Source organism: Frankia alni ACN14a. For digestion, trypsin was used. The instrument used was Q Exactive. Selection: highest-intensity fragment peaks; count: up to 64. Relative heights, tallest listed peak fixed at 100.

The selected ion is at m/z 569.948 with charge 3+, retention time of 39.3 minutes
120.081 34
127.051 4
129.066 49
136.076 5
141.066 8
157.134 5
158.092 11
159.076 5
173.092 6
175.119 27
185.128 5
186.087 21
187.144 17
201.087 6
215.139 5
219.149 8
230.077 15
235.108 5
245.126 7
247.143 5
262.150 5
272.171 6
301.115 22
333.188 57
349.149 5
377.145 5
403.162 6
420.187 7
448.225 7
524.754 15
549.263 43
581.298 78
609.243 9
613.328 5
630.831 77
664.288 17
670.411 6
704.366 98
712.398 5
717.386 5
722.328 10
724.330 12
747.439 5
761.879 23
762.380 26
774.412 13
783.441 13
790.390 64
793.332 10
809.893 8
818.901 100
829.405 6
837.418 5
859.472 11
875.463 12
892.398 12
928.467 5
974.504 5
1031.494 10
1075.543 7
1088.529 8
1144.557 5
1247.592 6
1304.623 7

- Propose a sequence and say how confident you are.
  - AGGDFVLRVEDTDASR	firm

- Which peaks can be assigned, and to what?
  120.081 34 imm F
127.051 4 none
129.066 49 b2
136.076 5 none
141.066 8 int. AS-18
157.134 5 none
158.092 11 a3
159.076 5 int. AS
173.092 6 none
175.119 27 y1
185.128 5 none
186.087 21 b3
187.144 17 none
201.087 6 none
215.139 5 none
219.149 8 int. FV-28
230.077 15 int. GGD
235.108 5 none
245.126 7 y2-17
247.143 5 int. FV
262.150 5 y2
272.171 6 none
301.115 22 b4
333.188 57 y3
349.149 5 none
377.145 5 int. GGDF
403.162 6 none
420.187 7 none
448.225 7 none
524.754 15 y9^2
549.263 43 y5
581.298 78 y10^2
609.243 9 none
613.328 5 none
630.831 77 y11^2
664.288 17 y6
670.411 6 none
704.366 98 y12^2
712.398 5 none
717.386 5 none
722.328 10 none
724.330 12 none
747.439 5 none
761.879 23 y13^2
762.380 26 y13^2 M+1
774.412 13 none
783.441 13 none
790.390 64 y14^2
793.332 10 y7
809.893 8 y15-18^2
818.901 100 y15^2
829.405 6 none
837.418 5 none
859.472 11 none
875.463 12 none
892.398 12 y8
928.467 5 none
974.504 5 none
1031.494 10 none
1075.543 7 none
1088.529 8 none
1144.557 5 y10-17
1247.592 6 none
1304.623 7 none

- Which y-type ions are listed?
  y1, y2, y3, y5, y6, y7, y8, y9, y10, y11, y12, y13, y14 and y15.